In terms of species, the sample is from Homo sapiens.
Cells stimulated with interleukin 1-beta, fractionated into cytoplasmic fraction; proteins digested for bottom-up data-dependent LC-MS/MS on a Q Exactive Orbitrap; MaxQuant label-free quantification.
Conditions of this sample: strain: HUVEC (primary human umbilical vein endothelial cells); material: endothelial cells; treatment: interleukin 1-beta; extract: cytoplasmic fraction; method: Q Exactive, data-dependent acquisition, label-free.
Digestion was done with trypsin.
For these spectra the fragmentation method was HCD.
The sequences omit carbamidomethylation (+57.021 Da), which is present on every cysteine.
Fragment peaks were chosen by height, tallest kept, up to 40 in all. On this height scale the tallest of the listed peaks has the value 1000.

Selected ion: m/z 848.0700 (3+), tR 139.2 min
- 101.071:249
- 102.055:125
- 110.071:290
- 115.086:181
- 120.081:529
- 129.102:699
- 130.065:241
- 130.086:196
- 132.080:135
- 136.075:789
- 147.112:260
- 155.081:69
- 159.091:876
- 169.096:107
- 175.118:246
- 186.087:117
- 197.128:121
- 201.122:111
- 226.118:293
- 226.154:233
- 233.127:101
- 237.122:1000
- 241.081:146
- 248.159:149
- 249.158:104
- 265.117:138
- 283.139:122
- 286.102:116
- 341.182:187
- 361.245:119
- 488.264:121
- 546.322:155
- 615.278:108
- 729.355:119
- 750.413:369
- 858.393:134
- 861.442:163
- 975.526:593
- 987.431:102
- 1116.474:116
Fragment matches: [(147.112, "y1"), (248.159, "y2"), (361.245, "y3"), (546.322, "y5"), (750.413, "y7"), (975.526, "y9"), (488.264, "y9^2"), (265.117, "b2"), (129.102, "y1-H2O"), (130.086, "y1-NH3"), (861.442, "y8-NH3"), (237.122, "a2"), (186.087, "int QG"), (226.118, "int PQ"), (226.154, "int PK"), (283.139, "int PQG"), (341.182, "int PKD"), (729.355, "int PKDPYQ"), (101.071, "imm(Q)"), (102.055, "imm(E)"), (120.081, "imm(F)"), (136.075, "imm(Y)"), (159.091, "imm(W)")]
Match: TYPKDPYQEEEWPQGFGQLTK selected as M+1 (90%)
Intensity explained: 76%; Bonds covered: 7 of 20; Protein match: Lysosomal acid phosphatase (ACP2, P11117); Observed mass: 2541.188 Da (M+1 peak); Residues the ladder does not order: T1-Y2, P3-W12, P13-Q14, G15-F16, G17-Q18